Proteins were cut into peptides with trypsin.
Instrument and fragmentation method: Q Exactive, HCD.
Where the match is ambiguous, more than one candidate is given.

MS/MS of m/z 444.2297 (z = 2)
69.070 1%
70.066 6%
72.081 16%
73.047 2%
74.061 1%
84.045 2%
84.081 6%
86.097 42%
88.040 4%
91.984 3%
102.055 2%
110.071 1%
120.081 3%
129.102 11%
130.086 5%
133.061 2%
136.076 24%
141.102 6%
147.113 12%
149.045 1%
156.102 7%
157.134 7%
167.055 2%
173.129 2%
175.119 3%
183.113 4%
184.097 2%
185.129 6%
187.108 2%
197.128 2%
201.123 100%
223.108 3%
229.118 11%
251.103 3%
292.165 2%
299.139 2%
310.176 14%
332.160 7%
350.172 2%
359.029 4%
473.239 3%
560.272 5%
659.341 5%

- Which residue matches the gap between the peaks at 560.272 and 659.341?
  They sit 99.069 apart, and that matches valine (V) (residue mass 99.068).

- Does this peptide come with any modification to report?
  Modifications to report: none.

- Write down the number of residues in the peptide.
  It has 7 residues.

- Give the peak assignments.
  147.113 = y1 +K; 310.176 = y2 +Y; 473.239 = y3 +Y; 560.272 = y4 +S; 659.341 = y5 +V; 229.118 = b2 +DI; 129.102 = y1-H2O; 130.086 = y1-NH3; 292.165 = y2-H2O; 88.040 = a1; 201.123 = a2; 187.108 = internal VS; 223.108 = internal SY-CO; 251.103 = internal SY; 332.160 = internal VSY-H2O; 350.172 = internal VSY; 72.081 = immonium V; 84.081 = immonium K-NH3; 86.097 = immonium L/I; 136.076 = immonium Y

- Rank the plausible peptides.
  DIVSYYK
How sure: confident

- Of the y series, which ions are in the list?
  y1, y2, y3, y4 and y5.

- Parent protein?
  Pyruvate dehydrogenase E1 component (aceE, A0A289G9Q7), residues 552 to 558.

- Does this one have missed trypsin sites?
  The peptide contains none.